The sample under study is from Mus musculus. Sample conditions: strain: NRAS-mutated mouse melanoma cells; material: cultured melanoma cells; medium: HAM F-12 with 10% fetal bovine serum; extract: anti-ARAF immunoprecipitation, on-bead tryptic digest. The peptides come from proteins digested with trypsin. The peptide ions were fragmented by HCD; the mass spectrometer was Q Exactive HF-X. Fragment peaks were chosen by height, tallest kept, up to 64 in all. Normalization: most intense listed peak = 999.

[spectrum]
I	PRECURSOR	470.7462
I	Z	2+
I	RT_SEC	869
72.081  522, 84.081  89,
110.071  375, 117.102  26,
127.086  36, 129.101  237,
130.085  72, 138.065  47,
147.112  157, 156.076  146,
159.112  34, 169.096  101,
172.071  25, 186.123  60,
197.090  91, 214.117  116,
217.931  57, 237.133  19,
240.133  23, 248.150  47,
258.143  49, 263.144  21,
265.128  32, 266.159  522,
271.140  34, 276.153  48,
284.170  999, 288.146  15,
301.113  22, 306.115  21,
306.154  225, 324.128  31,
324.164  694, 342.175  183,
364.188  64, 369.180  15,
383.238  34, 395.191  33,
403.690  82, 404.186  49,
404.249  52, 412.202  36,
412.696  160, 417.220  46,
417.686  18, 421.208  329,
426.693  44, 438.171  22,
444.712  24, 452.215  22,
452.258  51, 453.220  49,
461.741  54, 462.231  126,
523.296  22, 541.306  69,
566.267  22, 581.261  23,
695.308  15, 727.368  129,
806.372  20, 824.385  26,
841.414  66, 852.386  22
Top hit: VNGEHKEK (99%)
Molecular formula: C39H65N13O14
Calculated monoisotopic mass: 939.4774 Da
Precursor mass error: +0.5 ppm
Bonds covered: 7 of 7
Order not fixed by the main ion series: none
Identified fragments:
324.16 b6-H2O++
72.08 immonium V
266.16 internal-HK
110.07 immonium H
421.21 y7++
129.10 y1-H2O
412.70 y7-NH3++
147.11 y1
727.37 y6
462.23 precursor-NH3++
214.12 b2
197.09 b2-NH3
84.08 immonium K-NH3
130.09 y1-NH3
541.31 y4
841.41 y7
364.19 y6++
186.12 a2
461.74 precursor-H2O++
404.25 y3
258.14 y2-H2O
276.15 y2
412.20 y7-H2O++
271.14 b3
324.13 internal-GEH
824.39 y7-NH3
172.07 internal-NG
523.30 y4-H2O
301.11 internal-NGE
438.17 internal-NGEH
306.12 internal-GEH-H2O